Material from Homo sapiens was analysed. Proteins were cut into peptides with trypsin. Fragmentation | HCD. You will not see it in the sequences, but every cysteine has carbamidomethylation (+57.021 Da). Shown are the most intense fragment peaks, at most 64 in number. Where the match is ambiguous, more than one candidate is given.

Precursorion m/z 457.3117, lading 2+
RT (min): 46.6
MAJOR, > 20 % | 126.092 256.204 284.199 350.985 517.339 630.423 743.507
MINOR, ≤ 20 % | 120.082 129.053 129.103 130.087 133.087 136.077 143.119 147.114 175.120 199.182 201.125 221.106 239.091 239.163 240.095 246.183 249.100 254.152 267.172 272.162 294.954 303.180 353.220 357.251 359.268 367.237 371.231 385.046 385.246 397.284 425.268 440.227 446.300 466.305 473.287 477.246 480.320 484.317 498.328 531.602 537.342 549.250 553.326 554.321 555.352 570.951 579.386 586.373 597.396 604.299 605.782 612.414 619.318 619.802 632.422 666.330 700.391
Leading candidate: (+42.01)-KLLASLVK (confidence 98%)
Chemical formula: C43H80N10O11
From protein: Transcription intermediary factor 1-beta (TRIM28, Q13263)
Residues the ladder does not order: none
Marked peaks:
y1	147.114
y2	246.183
y3	359.268
y4	446.300
y5	517.339
y6	630.423
y7	743.507
b2	284.199
b3	397.284
b5	555.352
y1-H2O	129.103
y1-NH3	130.087
y6-H2O	612.414
b2-NH3	267.172
b5-H2O	537.342
a1	143.119
a2	256.204
int SL	201.125
int LAS-H2O	254.152
int LAS	272.162
int ASLV	371.231
int LLAS	385.246